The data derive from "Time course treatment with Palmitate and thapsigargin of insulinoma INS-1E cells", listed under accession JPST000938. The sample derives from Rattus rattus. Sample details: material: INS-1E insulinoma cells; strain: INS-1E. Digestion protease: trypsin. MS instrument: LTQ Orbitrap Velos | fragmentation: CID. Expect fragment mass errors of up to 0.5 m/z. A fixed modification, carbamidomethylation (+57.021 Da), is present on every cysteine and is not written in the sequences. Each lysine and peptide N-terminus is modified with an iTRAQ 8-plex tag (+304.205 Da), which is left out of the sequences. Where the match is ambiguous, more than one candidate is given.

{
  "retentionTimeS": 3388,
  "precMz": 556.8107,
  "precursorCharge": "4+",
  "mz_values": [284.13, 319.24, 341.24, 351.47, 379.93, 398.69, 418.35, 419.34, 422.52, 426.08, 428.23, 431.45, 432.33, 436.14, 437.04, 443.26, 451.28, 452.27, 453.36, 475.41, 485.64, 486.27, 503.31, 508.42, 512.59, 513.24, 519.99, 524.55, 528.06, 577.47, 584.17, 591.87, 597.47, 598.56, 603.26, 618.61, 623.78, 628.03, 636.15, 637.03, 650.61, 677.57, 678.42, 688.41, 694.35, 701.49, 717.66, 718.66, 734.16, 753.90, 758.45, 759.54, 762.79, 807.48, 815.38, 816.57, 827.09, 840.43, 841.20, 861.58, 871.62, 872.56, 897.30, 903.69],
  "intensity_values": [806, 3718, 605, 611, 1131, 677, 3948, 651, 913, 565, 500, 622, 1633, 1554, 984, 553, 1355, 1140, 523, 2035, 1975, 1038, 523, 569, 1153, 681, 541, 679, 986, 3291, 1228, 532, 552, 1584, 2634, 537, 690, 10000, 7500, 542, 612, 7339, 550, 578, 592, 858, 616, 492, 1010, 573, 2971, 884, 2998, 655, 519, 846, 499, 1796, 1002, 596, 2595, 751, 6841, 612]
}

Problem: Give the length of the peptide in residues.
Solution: 19 residues in total.

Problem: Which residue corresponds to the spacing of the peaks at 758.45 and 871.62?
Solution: Measured gap 113.17 versus residue mass 113.08: a match to leucine or isoleucine (L/I).

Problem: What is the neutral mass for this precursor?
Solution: The m/z less the proton mass (1.00728), all multiplied by 4, is 2223.214 Da.

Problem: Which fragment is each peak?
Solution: 628.03 -> y(12)(2+), 677.57 -> y(13)(2+), 897.30 -> b(15)(2+), 418.35 -> b(1), 319.24 -> y(3), 577.47 -> y(11)(2+), 762.79 -> y(15)(2+), 758.45 -> b(5), 603.26 -> y(18)(3+), 871.62 -> b(6), 475.41 -> b(2), 840.43 -> b(14)(2+), 432.33 -> y(4), 584.17 -> y(17)(3+), 734.16 -> y(14)(2+), 759.54 -> b(5) 13C, 701.49 -> b(4), 872.56 -> b(6) 13C, 419.34 -> b(1) 13C, 827.09 -> y(16)(2+)

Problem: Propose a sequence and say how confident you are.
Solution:
- IGPEGLVTEVEHGGILGSR (99%)

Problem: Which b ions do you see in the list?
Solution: b1, b2, b4, b5, b6, b14 and b15.

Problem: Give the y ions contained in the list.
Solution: y3, y4, y11, y12, y13, y14, y15, y16, y17 and y18.

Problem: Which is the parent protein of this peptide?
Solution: Pyruvate kinase PKLR (Pklr, P12928, Rattus norvegicus), residues 231 to 249.

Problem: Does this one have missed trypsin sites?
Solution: It has none.